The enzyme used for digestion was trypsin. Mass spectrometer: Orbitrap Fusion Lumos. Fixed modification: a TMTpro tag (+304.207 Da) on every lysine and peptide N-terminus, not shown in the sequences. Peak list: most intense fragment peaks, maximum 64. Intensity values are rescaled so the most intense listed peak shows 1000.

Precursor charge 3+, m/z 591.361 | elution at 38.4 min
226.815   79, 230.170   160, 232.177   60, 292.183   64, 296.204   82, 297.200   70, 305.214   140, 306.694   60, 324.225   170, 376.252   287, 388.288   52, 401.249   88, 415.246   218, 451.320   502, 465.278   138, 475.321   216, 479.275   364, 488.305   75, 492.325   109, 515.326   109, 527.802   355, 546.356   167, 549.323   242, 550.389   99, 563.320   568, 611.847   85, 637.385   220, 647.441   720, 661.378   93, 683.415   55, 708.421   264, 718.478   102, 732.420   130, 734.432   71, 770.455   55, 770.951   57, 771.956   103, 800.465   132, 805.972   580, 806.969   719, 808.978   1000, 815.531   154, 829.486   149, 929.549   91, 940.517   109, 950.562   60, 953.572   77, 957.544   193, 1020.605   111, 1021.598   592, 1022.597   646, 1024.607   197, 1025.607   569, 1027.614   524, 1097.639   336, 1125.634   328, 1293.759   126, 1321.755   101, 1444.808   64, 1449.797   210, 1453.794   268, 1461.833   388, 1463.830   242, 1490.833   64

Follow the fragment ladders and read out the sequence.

From precursor m/z 591.361 and charge 3+, the neutral mass comes to 1771.061 Da.

y ions: C-terminus first, starting mass water plus a proton (19.018):
y1 451.320: +432.302 = K(+304.21)
y2 550.389: +99.069 = V
y3 647.441: +97.052 = P
y4 718.478: +71.037 = A
y5 815.531: +97.053 = P
Difference between MH+ and the last y ion: 956.54 = an unread stretch

b-ion series, N-terminus onward, starting at 1.007 (a proton):
b1 376.252: +375.245 = A with the terminal +304.21
b? 829.486: +453.234 = an unread stretch
b? 957.544: +128.058 = Q
b? 1125.634: +168.090 = perhaps A + P (order unknown)
b? 1321.755: +196.121 = perhaps P + V (order unknown)
Step from the last b ion to MH+ less water: 432.30 = K(+304.21)

Result: A(453.234 Da)QPAPVK, incomplete where a mass is shown.

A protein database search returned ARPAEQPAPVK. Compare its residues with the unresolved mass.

453.234: RPAE, 453.234 by calculation
Total: 1771.060 Da calculated, 1771.061 Da from the precursor.

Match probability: 99%
Annotation: 451.320 y1 | 550.389 y2 | 647.441 y3 | 324.225 y3 2+ | 718.478 y4 | 815.531 y5 | 376.252 b1 | 829.486 b5 | 415.246 b5 2+ | 957.544 b6 | 479.275 b6 2+ | 527.802 b7 2+ | 1125.634 b8 | 563.320 b8 2+ | 611.847 b9 2+ | 1321.755 b10 | 661.378 b10 2+ | 515.326 b2-NH3 | 306.694 b3-NH3 2+ | 683.415 b4-NH3 | 940.517 b6-NH3 | 929.549 a6 | 1097.639 a8 | 1293.759 a10 | 305.214 cleaved tag